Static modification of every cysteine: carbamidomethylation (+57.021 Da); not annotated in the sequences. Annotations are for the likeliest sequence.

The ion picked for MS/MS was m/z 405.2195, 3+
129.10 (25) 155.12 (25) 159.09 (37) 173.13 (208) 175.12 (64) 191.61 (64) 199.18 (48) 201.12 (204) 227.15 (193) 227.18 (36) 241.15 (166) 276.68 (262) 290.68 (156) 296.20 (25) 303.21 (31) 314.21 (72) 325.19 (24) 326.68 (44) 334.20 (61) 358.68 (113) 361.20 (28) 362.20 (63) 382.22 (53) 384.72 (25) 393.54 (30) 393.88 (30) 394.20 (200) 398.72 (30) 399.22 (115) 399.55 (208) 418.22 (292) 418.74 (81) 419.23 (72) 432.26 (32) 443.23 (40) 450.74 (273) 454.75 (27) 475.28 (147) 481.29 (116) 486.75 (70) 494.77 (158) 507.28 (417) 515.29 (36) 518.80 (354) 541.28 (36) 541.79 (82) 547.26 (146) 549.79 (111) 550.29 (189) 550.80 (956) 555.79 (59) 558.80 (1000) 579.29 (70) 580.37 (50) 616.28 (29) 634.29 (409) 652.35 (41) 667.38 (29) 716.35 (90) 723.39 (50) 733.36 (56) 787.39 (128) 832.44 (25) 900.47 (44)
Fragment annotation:
159.09,imm. W
175.12,y1
191.61,b3++
241.15,b4++
290.68,b5++
325.19,b6-H2O++
334.20,b6++
361.20,y2
382.22,b3
398.72,b7++
399.22,p-H2O+++
399.55,p-NH3+++
418.22,y3
481.29,b4
494.77,y8++
547.26,y4
549.79,y9-H2O++
550.29,y9-NH3++
558.80,y9++
616.28,y5-H2O
634.29,y5
667.38,b6
733.36,y6
Possible peptides:
1. PQRVVSEGWR, probability 0.99
PTMs: none
Molecular formula: C53H84N18O15
Theoretical neutral mass: 1212.6364 Da
Error: +0.3 ppm
Backbone bonds with an ion: 9 of 9
Order not shown by the fragments: none

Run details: The sample: run type: standard. These are HCD spectra. The sample consists of synthetic peptides.